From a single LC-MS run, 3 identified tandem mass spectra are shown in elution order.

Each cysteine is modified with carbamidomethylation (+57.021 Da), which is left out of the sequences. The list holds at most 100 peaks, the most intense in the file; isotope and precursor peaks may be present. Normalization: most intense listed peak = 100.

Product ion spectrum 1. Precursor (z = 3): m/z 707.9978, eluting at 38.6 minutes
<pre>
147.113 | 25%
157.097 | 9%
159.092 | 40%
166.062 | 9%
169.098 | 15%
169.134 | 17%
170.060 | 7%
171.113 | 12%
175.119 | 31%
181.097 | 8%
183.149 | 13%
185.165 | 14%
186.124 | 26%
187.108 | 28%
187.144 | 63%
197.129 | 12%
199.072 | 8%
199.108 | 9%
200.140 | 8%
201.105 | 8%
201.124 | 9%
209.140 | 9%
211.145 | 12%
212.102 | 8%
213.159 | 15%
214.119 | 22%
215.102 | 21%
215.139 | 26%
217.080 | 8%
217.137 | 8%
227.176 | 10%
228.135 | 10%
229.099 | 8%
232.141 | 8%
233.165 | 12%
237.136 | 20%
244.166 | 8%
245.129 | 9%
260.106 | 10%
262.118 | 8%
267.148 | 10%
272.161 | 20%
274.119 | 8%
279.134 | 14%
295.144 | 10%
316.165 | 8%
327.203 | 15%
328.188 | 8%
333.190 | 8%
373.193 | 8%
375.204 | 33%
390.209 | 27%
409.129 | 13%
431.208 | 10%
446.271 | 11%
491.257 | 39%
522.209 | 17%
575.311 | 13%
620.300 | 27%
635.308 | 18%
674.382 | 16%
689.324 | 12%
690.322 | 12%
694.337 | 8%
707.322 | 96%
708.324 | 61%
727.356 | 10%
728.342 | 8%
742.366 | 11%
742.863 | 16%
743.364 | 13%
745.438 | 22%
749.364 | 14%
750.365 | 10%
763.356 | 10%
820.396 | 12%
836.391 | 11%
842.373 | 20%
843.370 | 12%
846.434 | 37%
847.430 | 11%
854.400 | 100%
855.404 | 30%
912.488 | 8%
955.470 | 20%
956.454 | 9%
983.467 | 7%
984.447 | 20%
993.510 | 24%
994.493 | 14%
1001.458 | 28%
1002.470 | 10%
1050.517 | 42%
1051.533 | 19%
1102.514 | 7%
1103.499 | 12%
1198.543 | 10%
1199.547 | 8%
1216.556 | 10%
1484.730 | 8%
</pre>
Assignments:
* 175.119 = y1+
* 232.141 = y2+
* 333.190 = y3+
* 390.209 = y4+
* 491.257 = y5+
* 620.300 = y6+
* 854.400 = y8+
* 1001.458 = y9+
* 1102.514 = y10+
* 1216.556 = y11+
* 215.139 = b2+
* 272.161 = b3+
* 316.165 = y3-NH3+
* 689.324 = y7-H2O+
* 836.391 = y8-H2O+
* 983.467 = y9-H2O+
* 984.447 = y9-NH3+
* 1198.543 = y11-H2O+
* 197.129 = b2-H2O+
* 1103.499 = b11-H2O+
* 187.144 = a2+
* 244.166 = a3+
* 228.135 = internal GVA
* 855.404 = y8+ isotope
* 1002.470 = y9+ isotope
* 1199.547 = y11-H2O+ isotope
Peptide matches: {"TLGVADDSFNTFFSETGTGR": "almost certain"}
Precursor mass error: +3.1 ppm | Cleavages seen: 12 of 19 | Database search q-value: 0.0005 | Protein's organism: Trichuris suis

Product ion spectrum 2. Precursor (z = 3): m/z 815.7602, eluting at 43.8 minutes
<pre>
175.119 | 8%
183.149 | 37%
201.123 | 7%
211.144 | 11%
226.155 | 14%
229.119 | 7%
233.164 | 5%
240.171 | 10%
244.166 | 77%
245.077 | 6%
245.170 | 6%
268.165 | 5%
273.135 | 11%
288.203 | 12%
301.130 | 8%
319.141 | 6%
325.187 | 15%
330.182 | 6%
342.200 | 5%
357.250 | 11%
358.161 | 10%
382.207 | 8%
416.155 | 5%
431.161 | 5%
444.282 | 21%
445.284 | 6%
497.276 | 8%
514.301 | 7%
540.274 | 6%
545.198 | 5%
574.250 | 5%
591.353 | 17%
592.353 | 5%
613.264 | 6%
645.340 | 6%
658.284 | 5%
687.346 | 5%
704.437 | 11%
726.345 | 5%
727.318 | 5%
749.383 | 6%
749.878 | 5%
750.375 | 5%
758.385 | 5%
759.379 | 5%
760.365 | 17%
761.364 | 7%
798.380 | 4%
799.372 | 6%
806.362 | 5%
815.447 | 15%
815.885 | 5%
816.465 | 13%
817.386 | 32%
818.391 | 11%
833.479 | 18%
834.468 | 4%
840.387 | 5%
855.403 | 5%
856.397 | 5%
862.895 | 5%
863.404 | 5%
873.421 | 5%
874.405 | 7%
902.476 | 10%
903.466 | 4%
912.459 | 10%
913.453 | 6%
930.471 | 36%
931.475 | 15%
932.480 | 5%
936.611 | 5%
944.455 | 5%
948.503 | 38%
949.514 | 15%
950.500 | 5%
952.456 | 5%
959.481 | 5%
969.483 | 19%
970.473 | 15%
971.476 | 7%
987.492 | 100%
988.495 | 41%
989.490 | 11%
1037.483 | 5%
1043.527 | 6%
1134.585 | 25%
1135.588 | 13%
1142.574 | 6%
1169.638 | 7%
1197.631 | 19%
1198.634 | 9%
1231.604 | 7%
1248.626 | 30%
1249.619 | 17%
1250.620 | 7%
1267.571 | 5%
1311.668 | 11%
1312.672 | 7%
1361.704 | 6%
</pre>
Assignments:
* 244.166 = y2+
* 357.250 = y3+
* 444.282 = y4+
* 591.353 = y5+
* 704.437 = y6+
* 833.479 = y7+
* 948.503 = y8+
* 1134.585 = y9+
* 1248.626 = y10+
* 1361.704 = y11+
* 514.301 = b5+
* 645.340 = b6+
* 760.365 = b7+
* 817.386 = b8+
* 930.471 = b9+
* 987.492 = b10+
* 1197.631 = b12+
* 1311.668 = b13+
* 749.383 = b14++
* 226.155 = y2-H2O+
* 1231.604 = y10-NH3+
* 497.276 = b5-NH3+
* 799.372 = b8-H2O+
* 912.459 = b9-H2O+
* 969.483 = b10-H2O+
* 970.473 = b10-NH3+
* 798.380 = b15-NH3++
* 862.895 = b16-NH3++
* 902.476 = a9+
* 1169.638 = a12+
* 183.149 = internal PI-CO
* 201.123 = internal SL
* 211.144 = internal PI
* 245.077 = internal DE
* 268.165 = internal LGP
* 273.135 = internal NW-CO
* 301.130 = internal NW
* 325.187 = internal PIN
* 358.161 = internal DEL
* 382.207 = internal GPIN
* 416.155 = internal NWD
* 545.198 = internal NWDE
* 245.170 = y2+ isotope
* 445.284 = y4+ isotope
* 592.353 = y5+ isotope
* 749.878 = b14++ isotope
* 750.375 = b14++ 2nd isotope
* 761.364 = b7+ isotope
* 818.391 = b8+ isotope
* 931.475 = b9+ isotope
* 932.480 = b9+ 2nd isotope
* 949.514 = y8+ isotope
* 971.476 = b10-NH3+ isotope
* 988.495 = b10+ isotope
* 989.490 = b10+ 2nd isotope
* 1135.588 = y9+ isotope
* 1198.634 = b12+ isotope
* 1249.619 = y10+ isotope
* 1250.620 = y10+ 2nd isotope
* 1312.672 = b13+ isotope
Peptide matches: {"KGTINMDGLGPINWDELFSLPK": "highly likely"}
Precursor mass error: +7.3 ppm | Cleavages seen: 16 of 21 | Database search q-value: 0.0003 | Protein's organism: Trichuris suis

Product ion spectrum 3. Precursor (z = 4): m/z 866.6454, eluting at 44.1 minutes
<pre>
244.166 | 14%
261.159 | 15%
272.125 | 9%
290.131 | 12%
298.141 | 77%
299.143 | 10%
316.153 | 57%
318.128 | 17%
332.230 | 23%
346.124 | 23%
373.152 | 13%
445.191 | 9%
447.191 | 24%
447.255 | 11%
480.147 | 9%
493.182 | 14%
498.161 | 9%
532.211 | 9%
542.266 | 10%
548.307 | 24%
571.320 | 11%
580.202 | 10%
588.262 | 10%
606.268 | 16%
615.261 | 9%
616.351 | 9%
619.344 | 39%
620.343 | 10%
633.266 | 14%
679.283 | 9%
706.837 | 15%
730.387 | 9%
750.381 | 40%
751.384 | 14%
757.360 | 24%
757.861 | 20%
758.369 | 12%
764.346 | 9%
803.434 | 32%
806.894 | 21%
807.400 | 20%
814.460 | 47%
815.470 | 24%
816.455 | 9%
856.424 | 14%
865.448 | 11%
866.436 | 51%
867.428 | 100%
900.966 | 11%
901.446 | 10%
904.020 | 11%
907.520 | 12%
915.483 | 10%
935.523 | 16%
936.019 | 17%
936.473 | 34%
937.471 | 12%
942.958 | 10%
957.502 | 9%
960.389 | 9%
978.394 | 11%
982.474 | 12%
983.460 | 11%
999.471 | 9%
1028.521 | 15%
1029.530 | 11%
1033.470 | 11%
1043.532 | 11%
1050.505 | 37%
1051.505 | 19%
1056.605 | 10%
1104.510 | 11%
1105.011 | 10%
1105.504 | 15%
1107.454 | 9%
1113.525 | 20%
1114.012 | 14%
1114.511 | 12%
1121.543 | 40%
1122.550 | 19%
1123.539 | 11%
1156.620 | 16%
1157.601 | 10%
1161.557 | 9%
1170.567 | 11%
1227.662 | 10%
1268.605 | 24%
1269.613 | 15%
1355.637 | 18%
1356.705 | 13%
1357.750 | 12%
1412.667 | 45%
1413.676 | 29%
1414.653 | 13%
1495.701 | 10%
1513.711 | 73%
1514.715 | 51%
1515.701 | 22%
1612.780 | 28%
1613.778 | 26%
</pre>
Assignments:
* 332.230 = y3+
* 447.255 = y4+
* 548.307 = y5+
* 619.344 = y6+
* 750.381 = y7+
* 936.473 = y8+
* 1050.505 = y9+
* 1121.543 = y10+
* 1268.605 = y11+
* 1355.637 = y12+
* 1412.667 = y13+
* 706.837 = y13++
* 1513.711 = y14+
* 757.360 = y14++
* 1612.780 = y15+
* 806.894 = y15++
* 856.424 = y16++
* 999.471 = y19++
* 1113.525 = y22++
* 316.153 = b3+
* 447.191 = b4+
* 633.266 = b5+
* 978.394 = b8+
* 1033.470 = y9-NH3+
* 1104.510 = y10-NH3+
* 1495.701 = y14-H2O+
* 1161.557 = y23-NH3++
* 298.141 = b3-H2O+
* 615.261 = b5-H2O+
* 960.389 = b8-H2O+
* 1107.454 = b9-H2O+
* 261.159 = internal FL
* 272.125 = internal GDV
* 290.131 = internal MW-CO
* 318.128 = internal MW
* 346.124 = internal SEE
* 299.143 = b3-H2O+ isotope
* 620.343 = y6+ isotope
* 751.384 = y7+ isotope
* 757.861 = y14++ isotope
* 758.369 = y14++ 2nd isotope
* 807.400 = y15++ isotope
* 937.471 = y8+ isotope
* 1051.505 = y9+ isotope
* 1105.504 = y10-NH3+ isotope
* 1122.550 = y10+ isotope
* 1269.613 = y11+ isotope
* 1413.676 = y13+ isotope
* 1514.715 = y14+ isotope
* 1613.778 = y15+ isotope
Peptide matches: {"DSIMWSEEFLGNGNGDVVTGSFANWMATDGKK": "almost certain"}
Precursor mass error: +0.8 ppm | Cleavages seen: 20 of 31 | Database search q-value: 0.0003 | Protein's organism: Trichuris suis

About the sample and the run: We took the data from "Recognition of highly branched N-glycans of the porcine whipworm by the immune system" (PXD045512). The sample originates from Trichuris suis. The study characterises N-glycans of the porcine whipworm Trichuris suis and tests their recognition by lectins, C-reactive protein and infected pig sera using a natural glycan microarray. The deposited LC-MS/MS run is a proteomic identification of a selected SDS-PAGE gel band from worm material. Digestion protease: trypsin. Mass spectrometer: Q Exactive.